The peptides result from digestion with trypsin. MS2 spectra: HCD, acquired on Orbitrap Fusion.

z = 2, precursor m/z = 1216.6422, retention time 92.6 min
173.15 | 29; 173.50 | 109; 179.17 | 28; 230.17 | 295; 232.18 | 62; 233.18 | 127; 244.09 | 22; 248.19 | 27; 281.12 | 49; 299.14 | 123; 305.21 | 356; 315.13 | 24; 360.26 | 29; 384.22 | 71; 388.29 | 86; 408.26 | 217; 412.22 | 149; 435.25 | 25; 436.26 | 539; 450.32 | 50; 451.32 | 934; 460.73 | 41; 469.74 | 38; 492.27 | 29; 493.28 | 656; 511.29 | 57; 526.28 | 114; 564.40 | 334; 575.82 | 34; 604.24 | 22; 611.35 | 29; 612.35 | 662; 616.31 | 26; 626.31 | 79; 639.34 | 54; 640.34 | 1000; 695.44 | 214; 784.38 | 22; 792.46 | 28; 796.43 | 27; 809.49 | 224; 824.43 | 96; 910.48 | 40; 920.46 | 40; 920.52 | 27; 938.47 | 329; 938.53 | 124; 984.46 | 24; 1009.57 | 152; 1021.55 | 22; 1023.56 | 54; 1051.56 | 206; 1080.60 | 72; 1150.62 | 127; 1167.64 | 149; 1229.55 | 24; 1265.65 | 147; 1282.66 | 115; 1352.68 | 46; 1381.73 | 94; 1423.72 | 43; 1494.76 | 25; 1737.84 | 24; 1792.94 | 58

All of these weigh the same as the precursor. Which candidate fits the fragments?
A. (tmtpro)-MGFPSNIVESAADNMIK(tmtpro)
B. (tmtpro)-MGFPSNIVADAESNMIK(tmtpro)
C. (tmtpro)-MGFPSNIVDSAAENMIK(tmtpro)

Chosen: C ((tmtpro)-MGFPSNIVDSAAENMIK(tmtpro)).

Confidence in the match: confident, 99%
Matched peaks:
| m/z | ion |
|---|---|
| 640.34 | b3 |
| 451.32 | y1 |
| 612.35 | a3 |
| 493.28 | b2 |
| 436.26 | b1 |
| 305.21 | tag ion |
| 564.40 | y2 |
| 938.47 | b6 |
| 809.49 | y4 |
| 408.26 | a1 |
| 695.44 | y3 |
| 1051.56 | b7 |
| 1009.57 | y6 |
| 412.22 | internal PSNI |
| 1167.64 | y8 |
| 1265.65 | b9 |
| 1150.62 | b8 |
| 938.53 | y5 |
| 299.14 | internal PSN |
| 1282.66 | y9 |
| 824.43 | b5 |
| 1381.73 | y10 |
| 626.31 | internal PSNIVD |
| 1080.60 | y7 |
| 1792.94 | y14 |
| 511.29 | internal PSNIV |
| 1023.56 | a7 |
| 281.12 | internal PSN-H2O |
| 1352.68 | b10 |
| 1423.72 | b11 |
| 910.48 | a6 |
| 920.46 | b6-H2O |
| 792.46 | y4-NH3 |
| 796.43 | a5 |
| 920.52 | y5-H2O |
| 1494.76 | b12 |
| 315.13 | internal AEN |
| 1737.84 | b14 |
| 244.09 | internal EN |